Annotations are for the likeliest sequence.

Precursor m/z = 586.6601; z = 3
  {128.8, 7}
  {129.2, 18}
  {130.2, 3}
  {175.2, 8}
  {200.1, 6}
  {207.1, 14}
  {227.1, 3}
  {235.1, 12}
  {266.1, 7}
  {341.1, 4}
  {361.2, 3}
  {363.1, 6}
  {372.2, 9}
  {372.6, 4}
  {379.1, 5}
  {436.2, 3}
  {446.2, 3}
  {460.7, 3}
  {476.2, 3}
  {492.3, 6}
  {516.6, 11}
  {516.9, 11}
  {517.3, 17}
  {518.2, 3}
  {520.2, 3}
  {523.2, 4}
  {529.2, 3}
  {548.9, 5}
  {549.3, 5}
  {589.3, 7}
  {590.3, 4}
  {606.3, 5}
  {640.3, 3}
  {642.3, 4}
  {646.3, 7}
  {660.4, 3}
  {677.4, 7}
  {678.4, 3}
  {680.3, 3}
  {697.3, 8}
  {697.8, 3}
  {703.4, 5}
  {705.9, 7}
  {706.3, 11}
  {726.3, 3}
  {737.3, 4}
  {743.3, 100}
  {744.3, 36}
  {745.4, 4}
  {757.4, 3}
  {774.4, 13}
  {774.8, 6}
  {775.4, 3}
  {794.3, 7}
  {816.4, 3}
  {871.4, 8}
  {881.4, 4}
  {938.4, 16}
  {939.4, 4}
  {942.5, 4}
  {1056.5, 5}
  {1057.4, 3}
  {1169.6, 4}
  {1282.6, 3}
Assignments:
175.2	y1
517.3	y4
646.3	y5
743.3	y6
372.2	y6^2
871.4	y7
436.2	y7^2
942.5	y8
1056.5	y9
1169.6	y10
1282.6	y11
706.3	y12^2
774.4	y13^2
516.6	y13^3
476.2	b4
589.3	b5
816.4	b7
518.2	y4 13C
744.3	y6 13C
1057.4	y9 13C
Match: IPHQLLNAKPENVER
Confidence in the match: 99%
Other candidates: none
Mods: none
Calculated mass: 1756.9584 Da
Error: +0.0 ppm
Bond coverage: 11 of 14
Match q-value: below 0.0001
Organism: Trichodesmium erythraeum
Measured neutral mass: 1756.958 Da
Order not shown by the fragments: I1-P2, N12-E14

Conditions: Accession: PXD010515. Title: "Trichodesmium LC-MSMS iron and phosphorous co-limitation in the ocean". Organism(s): Trichodesmium erythraeum IMS101. Experimental condition: strain: IMS101. The peptides result from digestion with trypsin. MS used: Orbitrap Fusion. The fragment scans are low resolution (about ±0.5 m/z).